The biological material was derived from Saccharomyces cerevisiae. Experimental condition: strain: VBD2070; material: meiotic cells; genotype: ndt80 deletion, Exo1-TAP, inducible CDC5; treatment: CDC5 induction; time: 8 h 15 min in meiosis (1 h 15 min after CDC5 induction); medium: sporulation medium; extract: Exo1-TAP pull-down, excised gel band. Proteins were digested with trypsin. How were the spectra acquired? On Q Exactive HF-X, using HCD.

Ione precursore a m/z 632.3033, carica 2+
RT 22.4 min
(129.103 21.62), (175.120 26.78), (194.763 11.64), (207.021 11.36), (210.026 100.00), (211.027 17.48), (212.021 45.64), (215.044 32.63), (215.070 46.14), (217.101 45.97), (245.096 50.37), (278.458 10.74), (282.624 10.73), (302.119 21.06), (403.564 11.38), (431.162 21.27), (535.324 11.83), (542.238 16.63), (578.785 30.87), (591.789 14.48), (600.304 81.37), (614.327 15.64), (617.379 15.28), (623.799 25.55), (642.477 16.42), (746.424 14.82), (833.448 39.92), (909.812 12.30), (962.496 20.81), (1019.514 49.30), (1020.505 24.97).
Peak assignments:
600.304  precursor-CH4SO²⁺
245.096  b2
1019.514  y9
217.101  a2
833.448  y7
623.799  precursor-NH3²⁺
129.103  y1-H2O
431.162  b4
302.119  b3
962.496  y8
617.379  y5
746.424  y6
Candidate: (+26)-M(ox)AGESESNLRK
Confidence in the match: highly likely, 85%
Competing matches: none of these (less likely, 15%)
Calculated monoisotopic mass: 1262.5925 Da
Matched intensity: 47%
Bonds covered: 5 of 10
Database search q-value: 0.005
Protein: Cell division control protein 48 (CDC48, P25694)
Neutral mass: 1262.592 Da